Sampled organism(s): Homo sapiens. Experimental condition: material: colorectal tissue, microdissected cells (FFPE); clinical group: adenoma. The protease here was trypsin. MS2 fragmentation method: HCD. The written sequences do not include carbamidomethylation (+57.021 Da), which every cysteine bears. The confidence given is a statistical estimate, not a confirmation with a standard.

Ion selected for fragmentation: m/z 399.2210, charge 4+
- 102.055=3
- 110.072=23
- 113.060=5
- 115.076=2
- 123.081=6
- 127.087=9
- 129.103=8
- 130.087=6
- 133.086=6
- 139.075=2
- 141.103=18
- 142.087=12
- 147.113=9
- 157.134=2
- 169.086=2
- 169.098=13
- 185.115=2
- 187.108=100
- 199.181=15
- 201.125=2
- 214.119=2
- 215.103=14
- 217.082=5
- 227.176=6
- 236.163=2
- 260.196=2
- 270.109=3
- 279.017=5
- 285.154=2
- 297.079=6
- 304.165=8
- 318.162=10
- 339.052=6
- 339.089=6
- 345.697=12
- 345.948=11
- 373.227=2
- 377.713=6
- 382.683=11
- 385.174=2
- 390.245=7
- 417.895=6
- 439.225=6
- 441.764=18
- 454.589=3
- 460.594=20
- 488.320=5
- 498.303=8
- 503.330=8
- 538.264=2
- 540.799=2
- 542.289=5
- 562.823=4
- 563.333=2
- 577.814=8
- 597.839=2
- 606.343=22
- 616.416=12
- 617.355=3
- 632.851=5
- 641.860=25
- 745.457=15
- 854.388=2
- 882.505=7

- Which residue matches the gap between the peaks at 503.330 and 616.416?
  Peak-to-peak difference 113.086; matches leucine or isoleucine (L/I), residue mass 113.084.

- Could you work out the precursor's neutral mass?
  Result 1592.855 Da; calc: (m/z − 1.00728) × 4.

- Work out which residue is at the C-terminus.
  That is lysine (K).

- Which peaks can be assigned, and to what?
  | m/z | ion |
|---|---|
| 147.113 | y1 |
| 390.245 | y3 |
| 503.330 | y4 |
| 616.416 | y5 |
| 745.457 | y6 |
| 441.764 | y7++ |
| 498.303 | y8++ |
| 562.823 | y9++ |
| 606.343 | y10++ |
| 641.860 | y11++ |
| 460.594 | y12+++ |
| 345.697 | y12++++ |
| 215.103 | b2 |
| 129.103 | y1-H2O |
| 130.087 | y1-NH3 |
| 632.851 | y11-H2O++ |
| 187.108 | a2 |
| 141.103 | PA-CO internal |
| 169.098 | PA internal |
| 199.181 | LL-CO internal |
| 201.125 | LS internal |
| 217.082 | SE internal |
| 227.176 | LL internal |
| 385.174 | PASE internal |
| 102.055 | imm. E |
| 110.072 | imm. H |
| 345.948 | y12++++ isotope |

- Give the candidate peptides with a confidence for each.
  DVPASELHELLSRK (confidence 0.99)